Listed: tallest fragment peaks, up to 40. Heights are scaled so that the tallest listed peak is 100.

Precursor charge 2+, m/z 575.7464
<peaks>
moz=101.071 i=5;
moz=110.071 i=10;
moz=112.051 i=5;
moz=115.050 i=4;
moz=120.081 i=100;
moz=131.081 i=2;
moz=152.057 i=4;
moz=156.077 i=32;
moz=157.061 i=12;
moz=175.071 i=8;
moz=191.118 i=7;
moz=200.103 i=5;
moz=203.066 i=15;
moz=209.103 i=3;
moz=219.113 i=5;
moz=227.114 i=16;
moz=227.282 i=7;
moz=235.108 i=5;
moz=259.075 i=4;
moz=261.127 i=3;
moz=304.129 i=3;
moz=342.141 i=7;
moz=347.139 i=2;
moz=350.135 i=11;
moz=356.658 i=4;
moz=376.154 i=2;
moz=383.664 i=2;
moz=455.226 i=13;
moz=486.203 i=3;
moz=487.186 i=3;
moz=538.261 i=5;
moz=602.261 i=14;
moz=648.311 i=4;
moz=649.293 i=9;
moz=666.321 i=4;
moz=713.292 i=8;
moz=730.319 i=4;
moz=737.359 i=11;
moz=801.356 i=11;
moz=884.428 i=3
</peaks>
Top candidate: SDFAQM(+15.99)LDAH, 0.99
Elemental formula: C48H71N13O18S
Calculated mass: 1149.4761 Da
Precursor error: +1.9 ppm
Explained intensity: 82%
Bond coverage: 8 of 9
Specificity: one end was not made by the enzyme
Stretches of unproven order: S1-D2
Peak annotations:
m/z 101.071: imm Q
m/z 110.071: imm H
m/z 120.081: imm F
m/z 156.077: y1+
m/z 175.071: a2+
m/z 191.118: int FA-CO
m/z 200.103: int AQ
m/z 203.066: b2+
m/z 209.103: y2-H2O+
m/z 219.113: int FA
m/z 227.114: y2+
m/z 261.127: int M(+15.99)L
m/z 342.141: y3+
m/z 347.139: int AQM(+15.99)
m/z 350.135: b3+
m/z 356.658: y6-H2O++
m/z 376.154: int M(+15.99)LD
m/z 455.226: y4+
m/z 538.261: y5-CH4SO+
m/z 602.261: y5+
m/z 666.321: y6-CH4SO+
m/z 713.292: y6-NH3+
m/z 730.319: y6+
m/z 737.359: y7-CH4SO+
m/z 801.356: y7+
m/z 884.428: y8-CH4SO+

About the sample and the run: Protease for the digest: trypsin. Fragmented using HCD.